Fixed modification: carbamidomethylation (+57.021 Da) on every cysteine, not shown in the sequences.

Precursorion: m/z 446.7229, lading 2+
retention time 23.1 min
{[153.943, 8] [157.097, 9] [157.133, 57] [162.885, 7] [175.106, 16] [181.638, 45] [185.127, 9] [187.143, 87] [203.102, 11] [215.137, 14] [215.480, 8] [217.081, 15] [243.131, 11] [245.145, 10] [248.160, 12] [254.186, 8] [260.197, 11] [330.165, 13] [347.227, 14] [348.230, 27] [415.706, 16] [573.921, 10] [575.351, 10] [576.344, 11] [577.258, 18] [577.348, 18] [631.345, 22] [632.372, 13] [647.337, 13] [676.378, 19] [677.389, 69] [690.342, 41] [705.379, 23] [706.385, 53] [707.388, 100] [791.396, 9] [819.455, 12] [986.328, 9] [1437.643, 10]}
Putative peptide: TDNFVIPS (prob. 0.60); alternatively TTLEWDK (prob. 0.15)
More than one peptide fits the precursor and some of the fragments.
Neutral mass: 891.431 Da
Assignments for the leading candidate: 203.102 y(2) | 791.396 y(7) | 217.081 b(2) | 577.258 b(5) | 690.342 b(6)

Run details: The sample originates from Saccharomyces cerevisiae. Sample conditions: strain: BY4741; material: isolated vacuoles; genotype: vps35 deletion; time: stationary phase. Protein cleavage by trypsin. Precursors were fragmented using HCD; instrument: Orbitrap Eclipse.